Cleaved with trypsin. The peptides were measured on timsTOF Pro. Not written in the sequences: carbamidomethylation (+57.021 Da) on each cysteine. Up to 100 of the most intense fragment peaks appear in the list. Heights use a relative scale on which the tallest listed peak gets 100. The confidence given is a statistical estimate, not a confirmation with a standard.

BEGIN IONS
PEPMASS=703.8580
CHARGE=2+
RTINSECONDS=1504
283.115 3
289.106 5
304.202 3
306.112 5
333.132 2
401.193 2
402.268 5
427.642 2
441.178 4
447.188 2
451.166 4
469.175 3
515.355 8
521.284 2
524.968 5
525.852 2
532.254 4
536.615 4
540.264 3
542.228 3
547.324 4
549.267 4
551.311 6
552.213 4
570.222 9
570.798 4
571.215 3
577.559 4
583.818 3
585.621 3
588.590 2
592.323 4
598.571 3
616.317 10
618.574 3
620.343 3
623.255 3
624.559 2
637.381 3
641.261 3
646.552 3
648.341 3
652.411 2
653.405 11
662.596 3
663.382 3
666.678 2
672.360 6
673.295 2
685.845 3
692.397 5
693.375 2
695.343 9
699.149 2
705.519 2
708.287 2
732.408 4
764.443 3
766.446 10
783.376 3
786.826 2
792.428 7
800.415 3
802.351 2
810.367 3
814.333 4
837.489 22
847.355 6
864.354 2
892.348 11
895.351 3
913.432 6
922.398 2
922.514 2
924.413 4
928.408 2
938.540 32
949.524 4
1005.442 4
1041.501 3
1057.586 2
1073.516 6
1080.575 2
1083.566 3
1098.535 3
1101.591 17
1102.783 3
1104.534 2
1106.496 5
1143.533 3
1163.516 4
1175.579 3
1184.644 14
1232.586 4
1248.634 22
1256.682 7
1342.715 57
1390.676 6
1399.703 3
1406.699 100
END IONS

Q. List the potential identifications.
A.
- SAM[+15.9949]YTANHLVGVK, confident, 99%

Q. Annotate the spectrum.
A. 306.112 b3+; 402.268 y4+; 441.178 a4+; 451.166 b4-H2O+; 469.175 b4+; 515.355 y5+; 542.228 a5+; 551.311 y10++; 552.213 b5-H2O+; 570.222 b5+; 616.317 y11-NH3++; 623.255 b6-H2O+; 641.261 b6+; 652.411 y6+; 695.343 precursor-NH3++; 766.446 y7+; 837.489 y8+; 892.348 b8+; 938.540 y9+; 1005.442 b9+; 1101.591 y10+; 1104.534 b10+; 1143.533 b11-H2O+; 1184.644 y11-CH4SO+; 1248.634 y11+; 1406.699 precursor+

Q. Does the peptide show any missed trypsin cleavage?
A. No missed cleavages.

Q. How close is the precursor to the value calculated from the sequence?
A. Error in ppm: -0.7 (calculated m/z 703.8585).